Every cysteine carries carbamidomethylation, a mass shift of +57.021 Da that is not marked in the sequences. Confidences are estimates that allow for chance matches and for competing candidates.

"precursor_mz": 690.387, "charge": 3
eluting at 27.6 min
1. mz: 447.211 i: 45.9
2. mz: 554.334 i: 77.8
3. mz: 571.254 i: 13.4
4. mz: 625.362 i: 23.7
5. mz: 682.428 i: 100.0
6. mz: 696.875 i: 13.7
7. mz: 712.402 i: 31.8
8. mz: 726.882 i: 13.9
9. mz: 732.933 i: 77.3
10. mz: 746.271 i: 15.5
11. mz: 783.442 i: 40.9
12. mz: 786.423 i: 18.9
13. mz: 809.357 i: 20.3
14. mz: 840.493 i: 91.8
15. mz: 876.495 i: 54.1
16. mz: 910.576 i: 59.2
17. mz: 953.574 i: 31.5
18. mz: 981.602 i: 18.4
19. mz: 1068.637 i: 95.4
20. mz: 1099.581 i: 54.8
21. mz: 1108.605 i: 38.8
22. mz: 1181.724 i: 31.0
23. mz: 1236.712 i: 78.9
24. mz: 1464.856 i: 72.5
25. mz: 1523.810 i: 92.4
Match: FAVADTPWISAPKNTLKPL
Conf.: good, 90%
Chemical formula: C98H153N23O26
Calculated monoisotopic mass: 2068.1357 Da
Matched intensity: 45%
Cleavages seen: 7 of 18
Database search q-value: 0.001
Neutral mass: 2068.139 Da
Identified fragments: 682.428 (PKNTLK internal), 1068.637 (y10), 732.933 (y13++), 1464.856 (y13), 910.576 (y8), 876.495 (y16++), 783.442 (y14++), 1181.724 (y11), 981.602 (y9)

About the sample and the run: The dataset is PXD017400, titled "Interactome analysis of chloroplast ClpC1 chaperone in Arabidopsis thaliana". In terms of species, the sample is from Arabidopsis thaliana. Recorded for this sample: material: rosette leaf, StrepTactin affinity eluate. Proteolysis was carried out with trypsin. Instrument used: Q Exactive.